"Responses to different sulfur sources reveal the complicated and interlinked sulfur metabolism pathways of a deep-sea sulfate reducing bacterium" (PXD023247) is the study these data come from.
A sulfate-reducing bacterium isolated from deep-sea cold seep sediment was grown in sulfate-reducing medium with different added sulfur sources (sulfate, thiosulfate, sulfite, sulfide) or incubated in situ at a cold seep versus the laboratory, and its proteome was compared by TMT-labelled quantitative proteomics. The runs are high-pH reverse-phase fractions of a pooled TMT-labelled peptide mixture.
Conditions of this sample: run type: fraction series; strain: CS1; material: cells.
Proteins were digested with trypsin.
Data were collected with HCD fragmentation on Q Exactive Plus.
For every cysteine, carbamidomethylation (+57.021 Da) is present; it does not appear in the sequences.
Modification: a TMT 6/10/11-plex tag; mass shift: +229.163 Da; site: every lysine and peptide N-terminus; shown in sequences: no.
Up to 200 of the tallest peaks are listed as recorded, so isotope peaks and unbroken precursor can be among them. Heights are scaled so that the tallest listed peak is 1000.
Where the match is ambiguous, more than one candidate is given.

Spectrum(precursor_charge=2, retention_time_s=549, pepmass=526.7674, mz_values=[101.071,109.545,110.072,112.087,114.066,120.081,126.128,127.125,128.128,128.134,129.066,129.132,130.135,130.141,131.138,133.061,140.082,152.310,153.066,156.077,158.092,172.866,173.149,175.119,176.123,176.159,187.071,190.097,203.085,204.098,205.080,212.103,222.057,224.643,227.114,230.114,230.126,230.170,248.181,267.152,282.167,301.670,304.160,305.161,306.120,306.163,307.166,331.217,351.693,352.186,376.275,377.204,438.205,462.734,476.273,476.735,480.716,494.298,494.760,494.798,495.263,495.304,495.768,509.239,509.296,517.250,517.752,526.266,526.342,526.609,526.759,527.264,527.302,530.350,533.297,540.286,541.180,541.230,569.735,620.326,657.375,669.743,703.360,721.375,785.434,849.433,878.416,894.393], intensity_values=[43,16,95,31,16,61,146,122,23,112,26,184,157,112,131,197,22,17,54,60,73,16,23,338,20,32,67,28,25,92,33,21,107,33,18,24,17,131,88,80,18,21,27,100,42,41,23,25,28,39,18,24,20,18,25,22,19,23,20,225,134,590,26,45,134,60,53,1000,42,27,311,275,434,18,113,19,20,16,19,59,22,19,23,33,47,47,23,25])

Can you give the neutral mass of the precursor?
1051.520 Da, found by subtracting 1.00728 from the m/z and multiplying the difference by 2.

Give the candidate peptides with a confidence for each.
M[Oxidation]VGSTQAN
Confidence in the match: very strong
Runners-up: none in contention

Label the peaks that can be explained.
imm. Q 101.071; reporter ion 126.128; reporter ion 127.125; reporter ion 128.128; reporter ion 128.134; reporter ion 129.132; reporter ion 130.135; reporter ion 130.141; reporter ion 131.138; y1 133.061; y2-17 187.071; y2 204.098; cleaved tag 230.170; b1 377.204; b2 476.273; b3 533.297; b4 620.326; b5-64 657.375; b5-18 703.360; b5 721.375; b6-64 785.434; b6 849.433